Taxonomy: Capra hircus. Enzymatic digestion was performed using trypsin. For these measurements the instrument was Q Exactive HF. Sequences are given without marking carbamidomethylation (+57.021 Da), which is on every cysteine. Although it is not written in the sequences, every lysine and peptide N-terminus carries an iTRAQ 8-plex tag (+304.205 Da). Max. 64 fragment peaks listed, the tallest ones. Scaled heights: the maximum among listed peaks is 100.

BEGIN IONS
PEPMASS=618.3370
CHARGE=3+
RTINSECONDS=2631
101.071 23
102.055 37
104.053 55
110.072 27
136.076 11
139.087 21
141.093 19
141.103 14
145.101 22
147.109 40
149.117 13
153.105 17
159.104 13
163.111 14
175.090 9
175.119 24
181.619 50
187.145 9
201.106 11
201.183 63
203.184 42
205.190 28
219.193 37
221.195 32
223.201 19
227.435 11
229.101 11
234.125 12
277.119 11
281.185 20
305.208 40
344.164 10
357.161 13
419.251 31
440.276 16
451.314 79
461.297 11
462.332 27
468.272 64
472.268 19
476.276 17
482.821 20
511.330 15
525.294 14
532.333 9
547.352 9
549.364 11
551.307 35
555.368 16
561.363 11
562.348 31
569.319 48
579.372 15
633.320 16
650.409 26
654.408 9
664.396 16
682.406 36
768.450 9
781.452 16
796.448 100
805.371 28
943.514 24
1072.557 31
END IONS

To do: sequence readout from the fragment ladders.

For the precursor at m/z 618.3370 in charge state 3+, the neutral mass is 1851.989 Da.

The y-ion series, read from the C-terminus, with a start of 19.018 (water plus a proton):
y1 451.314: +432.296 = K(+304.21)
y2 579.372: +128.058 = Q
y3 650.409: +71.037 = A
y4 781.452: +131.043 = M
Taking the last y ion from MH+ leaves 1071.54 = a gap (residues unknown)

Take a proton (1.007) as the start and read the b series from the N-terminus:
b1 468.272: +467.265 = Y with the terminal +304.21
b2 569.319: +101.047 = T
b3 682.406: +113.087 = L/I
b4 796.448: +114.042 = N
b5 943.514: +147.066 = F
b6 1072.557: +129.043 = E

The matching peptide is YTLNFEMAQK; 1852.001 Da is its calculated mass. Note that the steps do not separate L from I.

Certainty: secure, 99%
Explained peaks:
m/z 101.071: imm(Q)
m/z 102.055: imm(E)
m/z 104.053: imm(M)
m/z 136.076: imm(Y)
m/z 440.276: a1
m/z 451.314: y1
m/z 468.272: b1
m/z 551.307: b2-H2O
m/z 561.363: y2-H2O
m/z 562.348: y2-NH3
m/z 569.319: b2
m/z 579.372: y2
m/z 650.409: y3
m/z 654.408: a3
m/z 664.396: b3-H2O
m/z 682.406: b3
m/z 768.450: a4
m/z 781.452: y4
m/z 796.448: b4
m/z 943.514: b5
m/z 1072.557: b6